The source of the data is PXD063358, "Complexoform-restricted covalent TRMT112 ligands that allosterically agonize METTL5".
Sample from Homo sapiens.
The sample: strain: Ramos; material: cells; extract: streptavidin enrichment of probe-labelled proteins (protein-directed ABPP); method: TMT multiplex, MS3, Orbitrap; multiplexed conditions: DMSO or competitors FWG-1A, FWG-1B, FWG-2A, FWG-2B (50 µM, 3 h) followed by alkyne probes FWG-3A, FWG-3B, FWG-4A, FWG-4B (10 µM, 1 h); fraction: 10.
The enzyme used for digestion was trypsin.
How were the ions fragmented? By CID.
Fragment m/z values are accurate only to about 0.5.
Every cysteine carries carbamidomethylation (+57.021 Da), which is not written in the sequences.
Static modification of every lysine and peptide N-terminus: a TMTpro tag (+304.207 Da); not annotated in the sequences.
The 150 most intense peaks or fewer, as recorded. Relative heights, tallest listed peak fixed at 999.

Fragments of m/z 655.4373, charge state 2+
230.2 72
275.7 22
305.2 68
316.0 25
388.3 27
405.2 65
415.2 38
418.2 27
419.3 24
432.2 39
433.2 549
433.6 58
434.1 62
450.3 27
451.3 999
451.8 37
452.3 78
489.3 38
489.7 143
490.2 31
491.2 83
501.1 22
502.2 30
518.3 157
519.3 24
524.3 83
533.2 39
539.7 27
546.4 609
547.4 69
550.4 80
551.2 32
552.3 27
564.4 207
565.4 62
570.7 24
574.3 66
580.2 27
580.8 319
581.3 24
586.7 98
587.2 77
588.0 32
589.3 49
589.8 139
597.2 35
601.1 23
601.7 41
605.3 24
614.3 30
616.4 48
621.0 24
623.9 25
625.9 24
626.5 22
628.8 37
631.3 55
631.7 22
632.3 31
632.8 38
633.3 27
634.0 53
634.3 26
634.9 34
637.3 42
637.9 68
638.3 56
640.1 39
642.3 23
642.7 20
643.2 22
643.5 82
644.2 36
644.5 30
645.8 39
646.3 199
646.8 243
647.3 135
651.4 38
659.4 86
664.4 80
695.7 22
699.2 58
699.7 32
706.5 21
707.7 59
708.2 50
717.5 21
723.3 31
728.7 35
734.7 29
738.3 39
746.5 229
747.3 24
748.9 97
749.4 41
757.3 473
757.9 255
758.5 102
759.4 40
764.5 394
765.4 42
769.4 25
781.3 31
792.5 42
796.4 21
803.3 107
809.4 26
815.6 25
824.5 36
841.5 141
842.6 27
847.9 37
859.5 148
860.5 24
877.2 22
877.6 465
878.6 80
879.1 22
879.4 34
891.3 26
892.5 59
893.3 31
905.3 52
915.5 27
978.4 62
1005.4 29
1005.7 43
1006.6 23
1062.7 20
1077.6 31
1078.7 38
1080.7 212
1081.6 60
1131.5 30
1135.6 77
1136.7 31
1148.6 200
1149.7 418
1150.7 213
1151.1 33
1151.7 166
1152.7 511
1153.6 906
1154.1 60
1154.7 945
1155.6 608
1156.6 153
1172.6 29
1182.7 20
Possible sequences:
1. LAGLSLK 0.95
PTMs: only the fixed ones
Formula: C48[13C]14H110N10[15N]4O15
Calculated mass: 1308.8626 Da
Precursor mass error: -2.0 ppm
Observed mass: 1308.860 Da
Marked peaks: b1 (418.2) | y1 (451.3) | b2 (489.3) | a3 (518.3) | b3 or y2-H2O (546.4) | y2 (564.4) | y2 M+1 (565.4) | precursor-H2O(2+) (646.3) | y3 (651.4) | b4 (659.4) | b5 (746.5) | b5 M+1 (747.3) | y4 (764.5) | y4 M+1 (765.4) | b6-H2O (841.5) | b6-H2O M+1 (842.6) | b6 (859.5) | b6 M+1 (860.5)